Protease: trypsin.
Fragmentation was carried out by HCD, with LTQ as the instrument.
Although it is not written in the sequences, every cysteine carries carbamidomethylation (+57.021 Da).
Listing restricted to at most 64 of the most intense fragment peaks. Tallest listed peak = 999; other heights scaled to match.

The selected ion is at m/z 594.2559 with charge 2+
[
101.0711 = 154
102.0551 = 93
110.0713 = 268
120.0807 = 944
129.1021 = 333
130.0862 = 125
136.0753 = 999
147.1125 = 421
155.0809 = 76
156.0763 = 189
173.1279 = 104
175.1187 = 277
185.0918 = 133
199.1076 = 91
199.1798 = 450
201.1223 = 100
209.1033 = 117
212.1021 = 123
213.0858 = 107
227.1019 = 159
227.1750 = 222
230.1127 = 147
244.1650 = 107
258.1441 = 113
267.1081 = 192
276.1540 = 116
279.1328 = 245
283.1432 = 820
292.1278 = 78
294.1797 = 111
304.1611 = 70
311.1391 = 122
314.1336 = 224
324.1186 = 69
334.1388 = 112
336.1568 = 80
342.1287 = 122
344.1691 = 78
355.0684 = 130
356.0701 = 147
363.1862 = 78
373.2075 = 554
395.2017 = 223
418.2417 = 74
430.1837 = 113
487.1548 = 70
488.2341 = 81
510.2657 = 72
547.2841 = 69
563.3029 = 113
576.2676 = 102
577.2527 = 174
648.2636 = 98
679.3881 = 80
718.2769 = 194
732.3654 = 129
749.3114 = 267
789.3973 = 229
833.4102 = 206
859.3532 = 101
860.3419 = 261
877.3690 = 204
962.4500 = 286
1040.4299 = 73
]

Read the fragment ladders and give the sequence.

Precursor: m/z 594.2559; charge: 2+; neutral mass: 1186.497 Da.

Beginning at water plus a proton (19.018), read the y ions from the C-terminus:
y1 147.1125: +128.0947 = K
y2 276.1540: +129.0415 = E
y3 373.2075: +97.0535 = P
y4 488.2341: +115.0266 = D
y5 648.2636: +160.0295 = C(+57.02)
y6 749.3114: +101.0478 = T
y7 877.3690: +128.0576 = Q
y8 1040.4299: +163.0609 = Y
Intact peptide (MH+) less the final y ion: 147.07 = F

With a calculated mass of 1186.496 Da, FYQTCDPEK is the matched peptide.

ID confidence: 0.99
Fragment matches: 147.11 (y1), 276.15 (y2), 373.21 (y3), 488.23 (y4), 648.26 (y5), 749.31 (y6), 877.37 (y7), 1040.43 (y8), 311.14 (b2), 129.10 (y1-H2O), 130.09 (y1-NH3), 258.14 (y2-H2O), 859.35 (y7-H2O), 860.34 (y7-NH3), 430.18 (y7-H2O²⁺), 283.14 (a2), 185.09 (internal DP-CO), 199.11 (internal PE-CO), 212.10 (internal QT-H2O), 213.09 (internal DP), 227.10 (internal PE), 230.11 (internal QT), 292.13 (internal YQ), 324.12 (internal DPE-H2O), 342.13 (internal DPE), 101.07 (imm. Q), 102.06 (imm. E), 120.08 (imm. F), 136.08 (imm. Y)
Another precursor seems to contribute: LLETGQEATAR [z=2] - 175.12 (y1), 227.18 (b2), 418.24 (y4), 547.28 (y5), 732.37 (y7), 833.41 (y8), 962.45 (y9)